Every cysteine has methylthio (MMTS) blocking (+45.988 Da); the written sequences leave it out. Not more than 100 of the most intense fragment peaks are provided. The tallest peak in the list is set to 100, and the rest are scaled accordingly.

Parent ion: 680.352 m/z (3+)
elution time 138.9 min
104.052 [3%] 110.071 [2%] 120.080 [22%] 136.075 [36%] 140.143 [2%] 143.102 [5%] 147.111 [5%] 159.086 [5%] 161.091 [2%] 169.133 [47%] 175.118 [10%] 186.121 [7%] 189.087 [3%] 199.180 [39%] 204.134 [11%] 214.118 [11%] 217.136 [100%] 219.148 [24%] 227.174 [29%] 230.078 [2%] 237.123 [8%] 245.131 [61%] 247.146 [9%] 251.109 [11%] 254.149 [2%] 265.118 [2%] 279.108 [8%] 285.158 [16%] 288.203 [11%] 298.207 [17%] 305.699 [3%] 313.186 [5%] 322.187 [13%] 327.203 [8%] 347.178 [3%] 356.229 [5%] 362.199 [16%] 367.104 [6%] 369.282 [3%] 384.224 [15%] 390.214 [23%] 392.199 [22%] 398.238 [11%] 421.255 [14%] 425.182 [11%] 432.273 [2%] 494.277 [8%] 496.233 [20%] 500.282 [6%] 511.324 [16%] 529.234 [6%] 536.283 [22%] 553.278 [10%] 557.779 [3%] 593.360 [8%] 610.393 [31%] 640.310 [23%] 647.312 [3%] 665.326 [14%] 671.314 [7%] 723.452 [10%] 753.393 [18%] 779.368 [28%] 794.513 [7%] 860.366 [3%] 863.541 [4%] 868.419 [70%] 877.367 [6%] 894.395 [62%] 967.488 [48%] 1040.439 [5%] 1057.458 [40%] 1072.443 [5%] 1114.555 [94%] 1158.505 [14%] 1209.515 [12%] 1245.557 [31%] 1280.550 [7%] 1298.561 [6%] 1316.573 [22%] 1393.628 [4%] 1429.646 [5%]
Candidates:
  LLAVNVLASTYDNEDVFR 0.99
Intensity explained: 38%; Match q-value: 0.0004; Source protein: GLOBIN domain-containing protein (HPBE_LOCUS7986, A0A183FL83); Protein's organism: Heligmosomoides polygyrus; Specificity: one end was not made by the enzyme
Ion assignments:
y1+: 175.118
y2+: 322.187
y3+: 421.255
y4+: 536.283
y5+: 665.326
y6+: 779.368
y7+: 894.395
y8+: 1057.458
y8++: 529.234
y9+: 1158.505
y11+: 1316.573
y12+: 1429.646
b2+: 227.174
b5+: 511.324
b6+: 610.393
b8+: 794.513
y5-H2O+: 647.312
y7-NH3+: 877.367
y8-NH3+: 1040.439
y11-H2O+: 1298.561
b6-NH3+: 593.360
b9-H2O+: 863.541
a2+: 199.180
int(AVN): 285.158
int(VNV): 313.186
int(NVL): 327.203
int(AVNV): 384.224
int(LAVN): 398.238
immonium F: 120.080
immonium Y: 136.075

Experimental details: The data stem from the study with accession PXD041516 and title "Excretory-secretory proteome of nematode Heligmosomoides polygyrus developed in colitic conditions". Taxon: Heligmosomoides polygyrus bakeri. Protease: trypsin. Recorded on LTQ Orbitrap Elite.